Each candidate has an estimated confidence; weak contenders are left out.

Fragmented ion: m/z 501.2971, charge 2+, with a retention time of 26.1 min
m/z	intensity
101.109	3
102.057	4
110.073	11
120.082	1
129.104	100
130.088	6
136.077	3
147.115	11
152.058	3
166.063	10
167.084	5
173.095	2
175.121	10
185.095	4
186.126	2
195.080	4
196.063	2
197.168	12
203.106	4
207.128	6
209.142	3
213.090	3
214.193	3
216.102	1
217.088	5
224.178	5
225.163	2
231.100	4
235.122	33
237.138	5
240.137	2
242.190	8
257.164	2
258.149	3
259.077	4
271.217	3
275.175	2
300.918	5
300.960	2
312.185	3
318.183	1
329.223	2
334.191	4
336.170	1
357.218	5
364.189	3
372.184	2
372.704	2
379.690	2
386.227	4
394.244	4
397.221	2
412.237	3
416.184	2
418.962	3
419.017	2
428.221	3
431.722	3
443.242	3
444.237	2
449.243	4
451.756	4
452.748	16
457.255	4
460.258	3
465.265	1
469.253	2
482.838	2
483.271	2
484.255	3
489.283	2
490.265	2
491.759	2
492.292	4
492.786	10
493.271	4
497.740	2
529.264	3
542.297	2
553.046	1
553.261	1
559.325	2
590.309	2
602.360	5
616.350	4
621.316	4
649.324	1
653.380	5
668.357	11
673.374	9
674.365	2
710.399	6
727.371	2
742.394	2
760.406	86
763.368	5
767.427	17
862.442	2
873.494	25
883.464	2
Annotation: 175.121 is y1 +R | 460.258 is y4 +GVE | 559.325 is y5 +V | 616.350 is y6 +G | 673.374 is y7 +G | 760.406 is y8 +S | 873.494 is y9 +I | 242.190 is b2 +KI | 329.223 is b3 +S | 542.297 is y5-NH3 | 742.394 is y8-H2O | 224.178 is b2-H2O | 225.163 is b2-NH3 | 101.109 is a1 | 214.193 is a2 | 492.292 is prec-H2O(2+) | 492.786 is prec-NH3(2+) | 240.137 is internal ISG-H2O | 258.149 is internal ISG | 102.057 is immonium E
Best hit: KISGGVGVER
Certainty: 60%
Could also be: KLSGGVGVER (35%)
Mass alone cannot separate the I and L versions.

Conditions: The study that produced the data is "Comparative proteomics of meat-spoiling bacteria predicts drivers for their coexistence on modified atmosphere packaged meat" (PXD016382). Sample details: material: bacterial cells; medium: meat simulation medium; time: exponential growth phase. Protease for the digest: trypsin. Which instrument and fragmentation? Q Exactive HF-X and HCD.